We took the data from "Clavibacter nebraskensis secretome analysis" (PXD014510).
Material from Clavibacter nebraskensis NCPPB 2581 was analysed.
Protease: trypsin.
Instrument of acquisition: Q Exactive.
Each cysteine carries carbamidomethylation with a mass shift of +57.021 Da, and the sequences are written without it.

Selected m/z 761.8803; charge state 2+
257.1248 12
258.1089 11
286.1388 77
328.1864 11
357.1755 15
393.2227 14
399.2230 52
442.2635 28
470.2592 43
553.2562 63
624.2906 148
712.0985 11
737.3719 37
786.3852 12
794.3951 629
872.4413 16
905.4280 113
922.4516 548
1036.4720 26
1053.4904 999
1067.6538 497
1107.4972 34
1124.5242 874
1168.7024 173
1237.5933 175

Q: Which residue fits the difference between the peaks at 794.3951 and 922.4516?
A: Spacing 128.0565 -> glutamine (Q), residue mass 128.0586.

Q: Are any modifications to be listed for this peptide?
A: None to report.

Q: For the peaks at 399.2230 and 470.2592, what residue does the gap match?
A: The gap equals 71.0362 and corresponds to alanine (A), which has a residue mass of 71.0371.

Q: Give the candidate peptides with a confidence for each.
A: ADVLAMQGIACAFR
How sure: firm, 99%

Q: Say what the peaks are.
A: 1053.4904 -> y9, 1124.5242 -> y10, 794.3951 -> y7, 922.4516 -> y8, 624.2906 -> y5, 905.4280 -> y8-17, 286.1388 -> b3, 553.2562 -> y4, 399.2230 -> b4, 470.2592 -> b5, 737.3719 -> y6, 1107.4972 -> y10-17, 442.2635 -> a5, 1036.4720 -> y9-17, 393.2227 -> y3, 786.3852 -> b8, 328.1864 -> DVL internal

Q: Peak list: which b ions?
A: b3, b4, b5 and b8.